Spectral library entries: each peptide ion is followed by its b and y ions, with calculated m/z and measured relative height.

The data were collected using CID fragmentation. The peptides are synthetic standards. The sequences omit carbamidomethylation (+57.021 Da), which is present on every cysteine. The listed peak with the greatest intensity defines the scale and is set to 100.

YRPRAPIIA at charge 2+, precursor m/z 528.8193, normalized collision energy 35
203.14; 9 (y2)
287.17; 5 (b4^2)
320.17; 32 (b2)
369.24; 9 (y7^2)
371.21; 5 (b6^2)
413.28; 36 (y4)
427.75; 32 (b7^2)
447.29; 9 (y8^2)
484.31; 100 (y5)
573.33; 9 (b4)
737.47; 86 (y7)
854.50; 5 (b7)

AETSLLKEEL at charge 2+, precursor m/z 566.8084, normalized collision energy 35
201.09; 20 (b2)
261.14; 6 (y2)
302.13; 14 (b3)
372.22; 8 (b7^2)
389.17; 4 (b4)
390.19; 6 (y3)
436.74; 6 (b8^2)
466.77; 22 (y8^2)
501.26; 100 (b9^2)
502.25; 31 (b5)
518.28; 63 (y4)
531.29; 4 (y9^2)
615.33; 35 (b6)
631.37; 88 (y5)
743.43; 10 (b7)
744.45; 20 (y6)
831.48; 22 (y7)
872.47; 25 (b8)
932.53; 47 (y8)
1001.51; 65 (b9)

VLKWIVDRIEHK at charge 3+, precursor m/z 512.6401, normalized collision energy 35
171.13; 2 (b3^2)
213.16; 10 (b2)
284.17; 6 (y2)
320.71; 1 (b5^2)
341.25; 5 (b3)
370.25; 2 (b6^2)
399.22; 8 (y6^2)
413.21; 7 (y3)
427.76; 4 (b7^2)
448.75; 19 (y7^2)
505.29; 5 (y8^2)
526.30; 4 (y4)
527.33; 8 (b4)
562.35; 3 (b9^2)
598.33; 28 (y9^2)
626.87; 19 (b10^2)
640.42; 14 (b5)
662.38; 100 (y10^2)
682.40; 10 (y5)
695.40; 51 (b11^2)
718.92; 20 (y11^2)
739.49; 6 (b6)
797.43; 2 (y6)
854.51; 3 (b7)
896.49; 2 (y7)

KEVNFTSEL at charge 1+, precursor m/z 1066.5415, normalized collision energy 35
357.21; 5 (b3)
449.22; 3 (y4)
471.26; 5 (b4)
596.29; 3 (y5)
618.32; 25 (b5)
710.34; 4 (y6)
719.37; 31 (b6)
806.40; 31 (b7)
809.40; 5 (y7)
935.45; 100 (b8)
938.45; 2 (y8)

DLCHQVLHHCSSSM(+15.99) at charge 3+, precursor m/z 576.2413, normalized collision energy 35
166.05; 7 (y1)
229.12; 4 (b2)
253.09; 12 (y2)
340.12; 4 (y3)
389.15; 4 (b3)
427.15; 4 (y4)
433.71; 4 (b7^2)
487.69; 18 (y8^2)
502.24; 11 (b8^2)
526.21; 12 (b4)
537.23; 11 (y9^2)
587.18; 4 (y5)
601.26; 5 (y10^2)
650.79; 23 (b10^2)
654.27; 5 (b5)
669.79; 28 (y11^2)
694.30; 37 (b11^2)
724.24; 11 (y6)
737.82; 54 (b12^2)
749.80; 32 (y12^2)
753.33; 9 (b6)
781.34; 100 (b13^2)
861.30; 5 (y7)
866.42; 7 (b7)
1003.48; 5 (b8)

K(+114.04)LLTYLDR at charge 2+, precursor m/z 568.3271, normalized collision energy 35
175.12; 8 (y1)
285.68; 1 (b4^2)
290.15; 10 (y2)
334.17; 3 (y5^2)
356.23; 33 (b2)
390.72; 4 (y6^2)
403.23; 15 (y3)
423.76; 2 (b6^2)
447.26; 4 (y7^2)
469.31; 43 (b3)
481.27; 3 (b7^2)
667.34; 65 (y5)
733.42; 10 (b5)
780.43; 100 (y6)
846.51; 7 (b6)
893.51; 10 (y7)
961.54; 10 (b7)

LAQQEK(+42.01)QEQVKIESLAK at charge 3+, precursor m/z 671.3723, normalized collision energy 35
313.19; 6 (b3)
394.75; 5 (y7^2)
418.27; 3 (y4)
441.25; 4 (b4)
444.28; 3 (y8^2)
499.25; 7 (b8^2)
508.31; 8 (y9^2)
547.31; 4 (y5)
570.29; 7 (b5)
572.83; 24 (y10^2)
612.81; 1 (b10^2)
636.86; 22 (y11^2)
660.39; 11 (y6)
721.91; 29 (y12^2)
733.40; 1 (b12^2)
740.39; 5 (b6)
786.44; 72 (y13^2)
788.49; 5 (y7)
797.93; 1 (b13^2)
850.46; 100 (y14^2)
868.45; 4 (b7)
887.56; 2 (y8)
897.98; 6 (b15^2)
914.49; 52 (y15^2)
950.01; 22 (y16^2)
997.49; 2 (b8)
1125.55; 1 (b9)
1144.66; 1 (y10)
1224.62; 2 (b10)

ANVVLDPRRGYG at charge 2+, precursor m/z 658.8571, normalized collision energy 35
186.09; 2 (b2)
285.16; 16 (b3)
296.12; 1 (y3)
353.19; 100 (y6^2)
384.22; 8 (b4)
410.71; 2 (y7^2)
452.23; 8 (y4)
467.25; 2 (y8^2)
497.31; 6 (b5)
511.30; 3 (b9^2)
516.78; 3 (y9^2)
539.81; 2 (b10^2)
566.32; 5 (y10^2)
608.33; 1 (y5)
612.34; 13 (b6)
621.34; 3 (b11^2)
623.34; 2 (y11^2)
705.38; 98 (y6)
820.41; 3 (y7)
865.49; 2 (b8)
933.49; 2 (y8)
1032.56; 1 (y9)

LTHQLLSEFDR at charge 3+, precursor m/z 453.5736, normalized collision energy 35
175.12; 4 (y1)
215.14; 2 (b2)
219.11; 2 (y3^2)
283.63; 4 (y4^2)
290.15; 7 (y2)
297.17; 5 (b5^2)
327.15; 32 (y5^2)
352.20; 2 (b3)
353.72; 31 (b6^2)
383.69; 13 (y6^2)
397.23; 12 (b7^2)
437.21; 54 (y3)
461.75; 10 (b8^2)
480.26; 6 (b4)
504.26; 1 (y8^2)
535.29; 3 (b9^2)
566.26; 27 (y4)
572.79; 5 (y9^2)
593.34; 36 (b5)
623.31; 3 (y10^2)
653.29; 100 (y5)
706.42; 26 (b6)
766.37; 4 (y6)
793.46; 4 (b7)

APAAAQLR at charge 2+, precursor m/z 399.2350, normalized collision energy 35
169.10; 15 (b2)
175.12; 6 (y1)
240.13; 12 (b3)
279.67; 2 (y5^2)
288.20; 6 (y2)
311.17; 11 (b4)
315.19; 6 (y6^2)
363.72; 100 (y7^2)
382.21; 8 (b5)
416.26; 9 (y3)
487.30; 26 (y4)
510.27; 2 (b6)
558.34; 22 (y5)
623.35; 2 (b7)
629.37; 41 (y6)
726.43; 1 (y7)